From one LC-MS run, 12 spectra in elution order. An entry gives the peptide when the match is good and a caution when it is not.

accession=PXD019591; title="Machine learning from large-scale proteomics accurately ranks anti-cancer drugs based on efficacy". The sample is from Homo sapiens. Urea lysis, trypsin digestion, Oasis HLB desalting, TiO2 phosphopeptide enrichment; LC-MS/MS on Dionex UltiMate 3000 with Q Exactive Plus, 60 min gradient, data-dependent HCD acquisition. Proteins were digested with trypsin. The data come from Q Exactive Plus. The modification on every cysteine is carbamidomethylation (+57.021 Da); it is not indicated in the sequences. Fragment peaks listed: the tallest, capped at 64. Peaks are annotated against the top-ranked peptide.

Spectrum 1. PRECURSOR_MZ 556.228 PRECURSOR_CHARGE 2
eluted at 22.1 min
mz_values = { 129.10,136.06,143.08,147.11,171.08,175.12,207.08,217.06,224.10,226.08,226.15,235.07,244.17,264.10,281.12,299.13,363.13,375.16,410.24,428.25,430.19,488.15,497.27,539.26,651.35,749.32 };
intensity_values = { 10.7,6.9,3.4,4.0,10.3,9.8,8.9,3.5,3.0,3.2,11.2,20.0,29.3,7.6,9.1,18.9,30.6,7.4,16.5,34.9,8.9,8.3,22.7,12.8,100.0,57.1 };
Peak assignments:
  651.35 y7-H3PO4
  749.32 y7
  428.25 y4
  363.13 b3
  244.17 y2
  497.27 y5-H3PO4
  235.07 b2
  299.13 b3-CH4SO
  410.24 y4-H2O
  226.15 y2-H2O
  129.10 y1-H2O
  171.08 b2-CH4SO
  207.08 a2
  430.19 y8-H2O++
  375.16 y7++
  147.11 y1
  217.06 b2-H2O
Proposed peptide: M(ox)SQPGS(ph)PSPK
Confidence: medium, 80%
Next best: M(ox)SQPGSPS(ph)PK (very low, 15%)

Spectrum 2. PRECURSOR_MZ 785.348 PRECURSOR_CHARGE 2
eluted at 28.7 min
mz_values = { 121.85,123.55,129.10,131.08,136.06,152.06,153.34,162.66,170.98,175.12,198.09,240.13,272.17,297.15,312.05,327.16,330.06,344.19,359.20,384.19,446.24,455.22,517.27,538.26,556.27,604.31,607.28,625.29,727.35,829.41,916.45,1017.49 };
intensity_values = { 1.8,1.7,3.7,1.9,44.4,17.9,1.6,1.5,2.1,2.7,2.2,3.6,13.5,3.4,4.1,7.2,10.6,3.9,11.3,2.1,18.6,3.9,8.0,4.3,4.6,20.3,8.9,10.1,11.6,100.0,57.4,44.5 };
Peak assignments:
  829.41 y8
  916.45 y9
  1017.49 y10
  604.31 y6
  446.24 y4
  272.17 y2
  359.20 y3
  517.27 y5
  327.16 b4-H3PO4
  556.27 b6-H3PO4
  455.22 b5-H3PO4
  240.13 b3-H2O
  175.12 y1
  384.19 PQSA internal
  131.08 a2
Proposed peptide: ASVS(ph)QTSPQSASSPR
Confidence: medium, 70%
Next best: AS(ph)VSQTSPQSASSPR (very low, 30%)

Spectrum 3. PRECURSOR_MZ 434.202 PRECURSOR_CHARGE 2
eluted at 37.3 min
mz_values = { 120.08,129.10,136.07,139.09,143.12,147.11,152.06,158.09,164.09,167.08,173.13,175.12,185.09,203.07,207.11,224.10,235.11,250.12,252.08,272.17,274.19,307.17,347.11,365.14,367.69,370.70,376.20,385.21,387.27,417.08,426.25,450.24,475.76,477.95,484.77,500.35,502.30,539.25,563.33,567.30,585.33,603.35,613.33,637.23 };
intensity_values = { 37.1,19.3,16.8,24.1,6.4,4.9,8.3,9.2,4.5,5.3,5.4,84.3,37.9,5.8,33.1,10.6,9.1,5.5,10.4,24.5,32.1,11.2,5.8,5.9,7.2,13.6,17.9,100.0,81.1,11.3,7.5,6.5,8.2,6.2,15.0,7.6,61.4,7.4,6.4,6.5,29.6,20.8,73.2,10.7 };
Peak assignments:
  385.21 precursor-H3PO4++
  175.12 y1
  387.27 y3
  502.30 y4
  274.19 y2
  585.33 y5-H2O
  603.35 y5
  158.09 y1-NH3
  167.08 b2-H3PO4
Proposed peptide: S(ph)PTDLVR
Confidence: high, 98%

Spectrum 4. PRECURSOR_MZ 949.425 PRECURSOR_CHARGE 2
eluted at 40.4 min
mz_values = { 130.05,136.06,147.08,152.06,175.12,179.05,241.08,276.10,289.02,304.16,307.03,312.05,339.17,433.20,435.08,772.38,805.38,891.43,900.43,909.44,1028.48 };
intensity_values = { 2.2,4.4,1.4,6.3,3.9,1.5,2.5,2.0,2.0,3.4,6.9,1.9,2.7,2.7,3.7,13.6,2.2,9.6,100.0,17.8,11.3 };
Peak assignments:
  900.43 precursor-H3PO4++
  772.38 y6
  1028.48 b11-H3PO4
  175.12 y1
  304.16 y2
  433.20 y3
  339.17 b3
  805.38 b8
Proposed peptide: (pyro)-QARPGPQSPGS(ph)PLEEER
Confidence: fairly high, 85%
Next best: none of these (very low, 15%)

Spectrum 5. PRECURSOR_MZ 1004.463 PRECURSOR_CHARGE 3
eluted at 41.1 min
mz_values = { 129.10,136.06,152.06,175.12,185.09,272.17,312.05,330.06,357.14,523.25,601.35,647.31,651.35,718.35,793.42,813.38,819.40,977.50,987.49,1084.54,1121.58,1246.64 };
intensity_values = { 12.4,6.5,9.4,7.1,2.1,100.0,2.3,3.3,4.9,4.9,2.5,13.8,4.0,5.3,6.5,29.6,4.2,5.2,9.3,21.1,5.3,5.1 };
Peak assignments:
  272.17 y2
  1084.54 y10
  647.31 y5
  987.49 y9
  175.12 y1
  793.42 b9
  718.35 y6
  977.50 b11
  1246.64 b14
  523.25 PGPAEA internal
  357.14 PSGD internal
  819.40 y7
  185.09 PS internal
Proposed peptide: AAKPGPAEAPSPTASPSGDAS(ph)PPATAPYDPR
Confidence: low, 55%
Next best: AAKPGPAEAPSPTAS(ph)PSGDASPPATAPYDPR (very low, 25%); AAKPGPAEAPSPTASPS(ph)GDASPPATAPYDPR (very low, 10%)

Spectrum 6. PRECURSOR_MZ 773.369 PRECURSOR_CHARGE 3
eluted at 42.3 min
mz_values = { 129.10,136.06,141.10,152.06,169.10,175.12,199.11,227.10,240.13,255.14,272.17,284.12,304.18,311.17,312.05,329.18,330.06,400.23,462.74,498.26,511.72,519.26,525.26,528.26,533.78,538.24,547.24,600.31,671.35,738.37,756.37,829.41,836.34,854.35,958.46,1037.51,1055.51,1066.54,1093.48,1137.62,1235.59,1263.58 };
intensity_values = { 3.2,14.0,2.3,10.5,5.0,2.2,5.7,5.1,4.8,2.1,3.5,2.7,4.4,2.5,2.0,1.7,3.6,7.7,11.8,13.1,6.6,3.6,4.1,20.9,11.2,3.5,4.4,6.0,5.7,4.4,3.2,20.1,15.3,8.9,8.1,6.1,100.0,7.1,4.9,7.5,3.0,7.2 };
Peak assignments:
  1055.51 y11
  528.26 y11++
  829.41 y9
  836.34 b7-H2O
  498.26 b10-H3PO4++
  462.74 b9-H3PO4++
  533.78 b11-H3PO4++
  854.35 b7
  958.46 y10
  400.23 y4
  1263.58 b12
  1066.54 b11-H3PO4
  511.72 b9++
  1037.51 y11-H2O
  600.31 y6
  671.35 y7
  199.11 PT internal
  227.10 PE internal
  169.10 PA internal
  1093.48 b10
  240.13 PAA internal
  547.24 b10++
  304.18 b2
  519.26 y11-H2O++
  272.17 y2
  538.24 b10-H2O++
  756.37 b7-H3PO4
  1235.59 a12
  284.12 PEG internal
  311.17 PAAA internal
  141.10 PA-CO internal
  175.12 y1
  255.14 y2-NH3
Proposed peptide: RFS(ph)QGPTPAAAVPEGTAAEGAPR
Confidence: low, 55%
Next best: RFSQGPT(ph)PAAAVPEGTAAEGAPR (low, 40%)

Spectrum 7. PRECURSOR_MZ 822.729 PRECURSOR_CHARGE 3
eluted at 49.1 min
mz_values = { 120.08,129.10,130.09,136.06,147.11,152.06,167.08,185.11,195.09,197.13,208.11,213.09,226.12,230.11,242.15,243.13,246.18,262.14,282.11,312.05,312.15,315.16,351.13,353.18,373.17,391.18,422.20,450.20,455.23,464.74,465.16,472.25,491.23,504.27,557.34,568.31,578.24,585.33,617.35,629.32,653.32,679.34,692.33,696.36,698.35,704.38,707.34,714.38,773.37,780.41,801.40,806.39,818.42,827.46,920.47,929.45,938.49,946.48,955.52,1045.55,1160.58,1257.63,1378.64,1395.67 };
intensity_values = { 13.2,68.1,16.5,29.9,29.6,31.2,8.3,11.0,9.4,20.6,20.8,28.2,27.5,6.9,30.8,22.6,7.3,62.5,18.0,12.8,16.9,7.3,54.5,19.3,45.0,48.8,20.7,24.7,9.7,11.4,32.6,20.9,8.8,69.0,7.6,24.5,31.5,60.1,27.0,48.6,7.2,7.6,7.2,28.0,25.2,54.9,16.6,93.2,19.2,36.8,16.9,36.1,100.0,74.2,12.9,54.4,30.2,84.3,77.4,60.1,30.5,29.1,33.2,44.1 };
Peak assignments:
  818.42 y7
  714.38 b6
  946.48 y8
  955.52 b8
  827.46 b7
  504.27 y4
  129.10 y1-H2O
  262.14 y2
  585.33 b5
  1045.55 y9
  704.38 y6
  929.45 y8-NH3
  391.18 y3
  629.32 y11++
  373.17 y3-H2O
  242.15 QI internal
  1160.58 y10
  938.49 b8-NH3
  147.11 y1
  1257.63 y11
  213.09 PD internal
  226.12 b2-NH3
  617.35 y5
  568.31 b5-NH3
  472.25 b4
  801.40 y7-NH3
  312.15 PDV internal
  707.34 y13-H3PO4++
  130.09 y1-NH3
  464.74 y8-H2O++
  455.23 b4-NH3
  557.34 a5
  315.16 NSL internal
  230.11 TQ internal
Proposed peptide: KNTQIELQSS(ph)PDVQNSLLEDK
Confidence: medium, 80%
Next best: KNTQIELQS(ph)SPDVQNSLLEDK (very low, 15%)

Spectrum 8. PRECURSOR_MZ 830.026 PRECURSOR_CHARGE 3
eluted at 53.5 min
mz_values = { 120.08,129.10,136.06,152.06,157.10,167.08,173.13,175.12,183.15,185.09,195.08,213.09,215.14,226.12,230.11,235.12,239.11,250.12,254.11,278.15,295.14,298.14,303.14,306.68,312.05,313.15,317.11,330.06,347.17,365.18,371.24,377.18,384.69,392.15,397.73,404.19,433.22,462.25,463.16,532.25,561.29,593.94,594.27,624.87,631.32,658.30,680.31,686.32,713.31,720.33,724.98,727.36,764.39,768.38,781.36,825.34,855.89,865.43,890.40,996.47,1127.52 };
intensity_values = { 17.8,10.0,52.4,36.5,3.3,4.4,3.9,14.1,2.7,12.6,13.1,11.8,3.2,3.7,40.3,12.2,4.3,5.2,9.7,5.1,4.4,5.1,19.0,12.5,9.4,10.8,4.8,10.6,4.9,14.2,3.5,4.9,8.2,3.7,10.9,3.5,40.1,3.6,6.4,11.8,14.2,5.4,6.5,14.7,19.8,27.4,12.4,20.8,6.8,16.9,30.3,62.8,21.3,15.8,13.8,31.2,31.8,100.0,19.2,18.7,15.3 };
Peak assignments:
  865.43 y7
  433.22 y7++
  855.89 y15++
  724.98 y19+++
  631.32 y5
  890.40 y16-H3PO4++
  303.14 y2
  996.47 y8
  120.08 Imm-F
  720.33 y12++
  768.38 y6
  1127.52 y9
  532.25 y4
  313.15 PSQ internal
  384.69 y6++
  463.16 PPTS(ph) internal
  298.14 b3-H2O
  295.14 PSQ-H2O internal
  173.13 a2
  404.19 y3
Proposed peptide: LSDPPTS(ph)PSSPSQMMPHVQTHF
Confidence: fairly high, 90%

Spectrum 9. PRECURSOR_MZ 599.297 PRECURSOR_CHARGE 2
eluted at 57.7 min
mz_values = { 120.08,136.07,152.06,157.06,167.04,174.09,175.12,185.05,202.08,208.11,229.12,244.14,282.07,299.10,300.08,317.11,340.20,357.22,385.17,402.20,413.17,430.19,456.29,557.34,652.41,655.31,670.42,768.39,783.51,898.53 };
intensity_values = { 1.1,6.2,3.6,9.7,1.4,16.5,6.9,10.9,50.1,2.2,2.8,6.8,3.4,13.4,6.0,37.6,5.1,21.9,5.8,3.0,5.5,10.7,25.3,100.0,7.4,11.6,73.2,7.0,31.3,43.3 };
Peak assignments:
  557.34 y5-H3PO4
  670.42 y6-H3PO4
  202.08 b2
  898.53 y8-H3PO4
  317.11 b3
  783.51 y7-H3PO4
  456.29 y4-H3PO4
  357.22 y3-H3PO4
  174.09 a2
  299.10 b3-H2O
  655.31 y5
  185.05 b2-NH3
  430.19 b4
  768.39 y6
  175.12 y1
  244.14 y2-H3PO4
  300.08 b3-NH3
  413.17 b4-NH3
  402.20 a4
  229.12 DL internal
Proposed peptide: NSDLLTVLS(ph)R
Confidence: high, 99%

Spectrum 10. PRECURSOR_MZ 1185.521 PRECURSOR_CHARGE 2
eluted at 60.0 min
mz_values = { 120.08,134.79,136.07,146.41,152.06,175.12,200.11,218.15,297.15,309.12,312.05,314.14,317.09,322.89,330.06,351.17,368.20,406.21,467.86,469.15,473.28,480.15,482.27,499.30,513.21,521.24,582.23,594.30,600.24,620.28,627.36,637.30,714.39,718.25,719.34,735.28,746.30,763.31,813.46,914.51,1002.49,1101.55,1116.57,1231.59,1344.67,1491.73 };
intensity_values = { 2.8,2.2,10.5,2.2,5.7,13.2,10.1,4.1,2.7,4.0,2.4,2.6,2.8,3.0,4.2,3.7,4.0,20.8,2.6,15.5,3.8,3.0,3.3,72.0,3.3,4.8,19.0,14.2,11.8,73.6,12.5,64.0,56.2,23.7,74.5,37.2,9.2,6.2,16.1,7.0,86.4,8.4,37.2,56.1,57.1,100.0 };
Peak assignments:
  1491.73 y13
  499.30 y4
  1344.67 y12
  714.39 y6
  1231.59 y11
  1116.57 y10
  813.46 y7
  175.12 y1
  627.36 y5
  914.51 y8
  482.27 y4-NH3
  480.15 b4-H2O
  120.08 Imm-F
Proposed peptide: YSSCS(ph)TIFLDDSTVSQPNLR
Confidence: low, 45%
Next best: YSSCST(ph)IFLDDSTVSQPNLR (very low, 20%); YSS(ph)CSTIFLDDSTVSQPNLR (very low, 15%); YS(ph)SCSTIFLDDSTVSQPNLR (very low, 15%)

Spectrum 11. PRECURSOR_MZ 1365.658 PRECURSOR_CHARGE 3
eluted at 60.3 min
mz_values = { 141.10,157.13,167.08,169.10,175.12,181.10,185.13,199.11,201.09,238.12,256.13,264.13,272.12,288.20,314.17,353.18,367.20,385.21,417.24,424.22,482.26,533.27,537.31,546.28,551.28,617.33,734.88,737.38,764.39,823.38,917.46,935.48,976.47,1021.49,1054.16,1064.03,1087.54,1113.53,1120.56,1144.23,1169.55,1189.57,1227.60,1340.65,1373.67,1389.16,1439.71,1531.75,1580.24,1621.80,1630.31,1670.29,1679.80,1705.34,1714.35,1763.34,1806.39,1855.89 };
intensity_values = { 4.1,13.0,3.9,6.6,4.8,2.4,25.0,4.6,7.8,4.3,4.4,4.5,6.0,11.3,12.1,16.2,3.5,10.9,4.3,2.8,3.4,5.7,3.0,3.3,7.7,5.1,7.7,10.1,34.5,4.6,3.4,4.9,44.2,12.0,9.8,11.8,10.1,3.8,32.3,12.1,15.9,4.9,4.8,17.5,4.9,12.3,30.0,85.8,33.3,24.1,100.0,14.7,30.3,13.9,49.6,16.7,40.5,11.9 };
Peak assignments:
  1531.75 y29-H3PO4++
  976.47 y8
  764.39 y6
  1120.56 y21-H3PO4++
  1679.80 y31++
  1439.71 y27-H3PO4++
  185.13 b2
  1340.65 y25-H3PO4++
  353.18 APSP internal
  1169.55 y21++
  314.17 b3
  1855.89 y35++
  1064.03 y20-H3PO4++
  288.20 y2
  385.21 b4
  737.38 b8
  201.09 AE internal
  551.28 b6-H2O
  734.88 y13-H3PO4++
  169.10 AP internal
  272.12 AEA internal
  617.33 y5
  935.48 b10
  175.12 y1
  199.11 PT internal
  256.13 APS internal
  417.24 y3
  238.12 APS-H2O internal
  141.10 AP-CO internal
  367.20 b4-H2O
  482.26 b5
  917.46 b10-H2O
  546.28 y4
  181.10 PT-H2O internal
Proposed peptide: LAEAPSPAPTPSPTPVEDLGPQTSTSPGRLS(ph)PDFAEELR
Confidence: fairly high, 85%
Next best: none of these (very low, 15%)

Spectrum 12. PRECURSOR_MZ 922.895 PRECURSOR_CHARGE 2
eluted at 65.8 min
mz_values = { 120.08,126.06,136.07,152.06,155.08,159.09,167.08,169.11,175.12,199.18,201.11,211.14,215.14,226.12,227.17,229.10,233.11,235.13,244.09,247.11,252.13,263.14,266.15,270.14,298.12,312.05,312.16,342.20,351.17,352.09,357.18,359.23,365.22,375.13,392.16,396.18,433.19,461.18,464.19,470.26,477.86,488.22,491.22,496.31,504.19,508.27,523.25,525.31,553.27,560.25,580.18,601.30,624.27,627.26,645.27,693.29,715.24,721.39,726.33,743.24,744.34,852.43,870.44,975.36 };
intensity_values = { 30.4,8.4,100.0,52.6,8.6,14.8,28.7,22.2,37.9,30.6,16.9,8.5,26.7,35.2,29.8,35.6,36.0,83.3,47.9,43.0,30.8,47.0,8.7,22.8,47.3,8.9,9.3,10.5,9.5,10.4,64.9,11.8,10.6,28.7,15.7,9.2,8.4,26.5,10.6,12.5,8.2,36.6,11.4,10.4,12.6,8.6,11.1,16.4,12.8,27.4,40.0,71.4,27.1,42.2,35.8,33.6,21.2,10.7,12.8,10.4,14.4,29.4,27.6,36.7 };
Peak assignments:
  601.30 b5
  357.18 LDQ internal
  580.18 PSS(ph)PM internal
  975.36 y8
  488.22 LDQM internal
  233.11 y2
  693.29 y6-H3PO4
  252.13 PAT-H2O internal
  199.18 a2
  227.17 b2
  852.43 b8-H2O
  375.13 DQM internal
  870.44 b8
  624.27 y5
  270.14 PAT internal
  392.16 PMY internal
  470.26 b4
  342.20 b3
  352.09 PSS(ph) internal
  743.24 PSS(ph)PMY internal
  396.18 y3
Proposed peptide: ILDQMPATPSS(ph)PMYVD
Confidence: fairly high, 95%
Next best: ILDQMPATPS(ph)SPMYVD (very low, 5%)